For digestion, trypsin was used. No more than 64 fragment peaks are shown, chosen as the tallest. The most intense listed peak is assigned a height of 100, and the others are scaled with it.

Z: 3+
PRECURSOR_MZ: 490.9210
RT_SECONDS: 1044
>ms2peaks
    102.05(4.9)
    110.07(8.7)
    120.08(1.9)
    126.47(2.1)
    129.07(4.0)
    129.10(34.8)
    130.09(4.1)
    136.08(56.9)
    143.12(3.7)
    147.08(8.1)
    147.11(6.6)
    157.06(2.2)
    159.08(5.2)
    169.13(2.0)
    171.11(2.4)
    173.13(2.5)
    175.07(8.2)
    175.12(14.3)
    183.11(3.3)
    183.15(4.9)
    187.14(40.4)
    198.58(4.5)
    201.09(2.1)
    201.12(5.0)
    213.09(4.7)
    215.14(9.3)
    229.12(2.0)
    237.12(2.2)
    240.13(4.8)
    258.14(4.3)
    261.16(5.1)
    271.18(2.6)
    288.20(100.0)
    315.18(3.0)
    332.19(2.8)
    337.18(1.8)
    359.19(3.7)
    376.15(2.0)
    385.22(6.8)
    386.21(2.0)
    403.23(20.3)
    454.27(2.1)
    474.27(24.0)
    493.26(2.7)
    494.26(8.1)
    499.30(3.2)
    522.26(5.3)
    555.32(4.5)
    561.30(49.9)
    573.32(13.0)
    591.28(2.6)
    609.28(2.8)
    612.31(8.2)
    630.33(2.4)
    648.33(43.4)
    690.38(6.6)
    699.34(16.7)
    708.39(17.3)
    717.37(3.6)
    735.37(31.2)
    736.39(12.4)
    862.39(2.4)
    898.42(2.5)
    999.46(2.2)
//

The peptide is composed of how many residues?
Its length is 13 residues.

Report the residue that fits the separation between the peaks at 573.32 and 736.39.
The observed gap, 163.07, agrees with the residue mass of tyrosine (Y), 163.06.

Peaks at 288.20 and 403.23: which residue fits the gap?
A gap of 115.03 fits aspartate (D), residue mass 115.03.

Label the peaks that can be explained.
{"y1 +R": 175.12, "y2 +L": 288.20, "y3 +D": 403.23, "y4 +A": 474.27, "y5 +S": 561.30, "y6 +S": 648.33, "y7 +S": 735.37, "y8 +Y": 898.42, "b2 +TL": 215.14, "b5 +KET": 573.32, "b6 +Y": 736.39, "y2-NH3": 271.18, "y3-H2O": 385.22, "y6-H2O": 630.33, "b4-H2O": 454.27, "b5-H2O": 555.32, "a2": 187.14, "a6": 708.39, "internal SS-CO": 147.08, "internal SS-H2O": 157.06, "internal SA": 159.08, "internal SS": 175.07, "internal DL-CO": 201.12, "internal DL": 229.12, "internal KE-H2O": 240.13, "internal KE": 258.14, "internal KET": 359.19, "internal KETY": 522.26, "immonium Y": 136.08}

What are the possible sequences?
TLKETYSSSADLR, 0.99

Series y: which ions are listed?
y1, y2, y3, y4, y5, y6, y7 and y8.